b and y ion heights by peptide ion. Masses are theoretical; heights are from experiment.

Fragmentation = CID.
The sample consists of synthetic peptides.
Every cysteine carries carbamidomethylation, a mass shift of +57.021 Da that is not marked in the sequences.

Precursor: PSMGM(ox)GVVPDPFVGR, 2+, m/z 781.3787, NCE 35
232.140	1	y2
316.133	1	b3
331.209	1	y3
373.154	1	b4
394.208	1	y7^2
478.277	1	y4
493.277	1	y9^2
520.189	5	b5
575.330	100	y5
577.211	2	b6
595.305	1	y11^2
623.816	1	y12^2
676.279	13	b7
689.336	2	y13^2
690.357	2	y6
732.852	1	y14^2
775.348	1	b8
787.410	10	y7
872.400	1	b9
886.478	24	y8
985.547	3	y9
987.427	41	b10
1042.568	18	y10
1084.480	1	b11
1189.603	2	y11
1231.549	1	b12
1246.625	3	y12
1330.617	3	b13
1377.665	1	y13
1387.638	1	b14
1464.697	1	y14

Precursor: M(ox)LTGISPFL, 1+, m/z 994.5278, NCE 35
279.170	3	y2
362.174	6	b3
376.223	46	y3
419.196	9	b4
463.255	93	y4
532.280	38	b5
576.339	6	y5
619.312	100	b6
633.361	21	y6
716.365	8	b7
734.408	69	y7
847.492	2	y8
863.433	72	b8

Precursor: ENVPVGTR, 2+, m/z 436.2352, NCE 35
175.119	2	y1
244.093	6	b2
265.158	36	y5^2
276.167	2	y2
314.692	5	y6^2
333.188	21	y3
343.161	17	b3
432.257	2	y4
440.214	1	b4
529.309	100	y5
539.282	1	b5
596.304	1	b6
628.378	3	y6
697.352	1	b7
742.421	1	y7

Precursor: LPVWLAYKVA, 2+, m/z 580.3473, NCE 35
189.123	7	y2
211.144	6	b2
276.163	1	y5^2
310.213	8	b3
317.218	8	y3
332.705	1	y6^2
425.745	1	y7^2
475.279	3	y8^2
480.282	14	y4
486.289	30	b8^2
496.292	19	b4
523.805	30	y9^2
535.823	100	b9^2
551.319	22	y5
609.376	15	b5
664.403	23	y6
680.413	14	b6
843.476	38	b7
850.482	27	y7
949.551	12	y8
971.571	42	b8
1046.603	4	y9
1070.640	4	b9

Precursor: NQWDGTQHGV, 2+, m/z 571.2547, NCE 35
175.108	1	y2
243.109	31	b2
271.140	1	y5^2
312.167	5	y3
357.164	1	y7^2
429.188	22	b3
440.225	7	y4
450.204	2	y8^2
484.204	7	b8^2
512.715	6	b9^2
514.233	10	y9^2
541.273	6	y5
544.215	20	b4
598.294	28	y6
601.237	2	b5
702.284	2	b6
713.321	44	y7
830.343	1	b7
899.401	100	y8
967.402	1	b8
1024.423	1	b9
1027.459	1	y9

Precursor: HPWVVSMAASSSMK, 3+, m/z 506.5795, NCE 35
147.113	1	y1
183.096	1	y3^2
211.103	1	b3^2
235.119	2	b2
260.637	1	b4^2
270.128	1	y5^2
278.153	2	y2
305.647	4	y6^2
310.171	5	b5^2
341.165	14	y7^2
353.687	8	b6^2
365.185	10	y3
406.686	16	y8^2
419.207	16	b7^2
421.198	1	b3
450.202	17	y9^2
452.217	21	y4
454.726	100	b8^2
490.245	89	b9^2
499.736	3	y10^2
520.267	8	b4
533.761	31	b10^2
539.249	59	y5
549.270	1	y11^2
577.277	5	b11^2
610.286	83	y6
619.335	19	b5
642.310	1	y12^2
681.324	45	y7
686.313	5	b13^2
690.836	1	y13^2
706.367	20	b6
812.364	5	y8
837.408	24	b7
899.396	6	y9
908.445	8	b8
979.482	1	b9
998.465	1	y10
1153.546	1	b11
1240.578	1	b12

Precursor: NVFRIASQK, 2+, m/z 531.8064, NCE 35
214.119	9	b2
217.124	5	y4^2
259.148	4	b4^2
275.171	4	y2
351.208	4	b6^2
361.187	10	b3
362.203	19	y3
425.251	27	y7^2
433.241	15	y4
458.754	23	b8^2
517.288	33	b4
546.325	10	y5
630.372	21	b5
701.409	41	b6
702.426	23	y6
788.441	24	b7
849.494	41	y7
916.500	100	b8
948.562	2	y8

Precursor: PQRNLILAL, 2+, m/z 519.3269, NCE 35
203.139	16	y2
226.119	3	b2
248.635	1	b4^2
305.177	7	b5^2
316.223	15	y3
361.719	34	b6^2
382.220	8	b3
418.261	86	b7^2
429.307	4	y4
453.780	100	b8^2
470.801	2	y8^2
542.391	1	y5
609.347	12	b5
656.434	2	y6
722.431	59	b6
812.535	10	y7
835.515	30	b7
906.552	22	b8
940.594	1	y8

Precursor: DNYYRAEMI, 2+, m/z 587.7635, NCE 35
230.077	20	b2
263.142	41	y2
310.165	1	y5^2
392.175	8	b6^2
392.185	8	y3
393.140	21	b3
456.696	19	b7^2
463.222	13	y4
473.229	19	y7^2
522.216	100	b8^2
530.250	29	y8^2
556.204	24	b4
619.323	23	y5
712.305	20	b5
782.387	54	y6
783.342	35	b6
912.385	100	b7
945.450	35	y7
1043.425	75	b8
1059.493	1	y8

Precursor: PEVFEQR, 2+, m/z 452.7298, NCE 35
175.119	2	y1
227.103	47	b2
290.148	1	y4^2
303.178	28	y2
326.171	21	b3
339.682	1	y5^2
404.203	1	y6^2
432.220	11	y3
473.239	3	b4
579.289	53	y4
602.282	13	b5
678.357	100	y5
730.341	2	b6
807.400	18	y6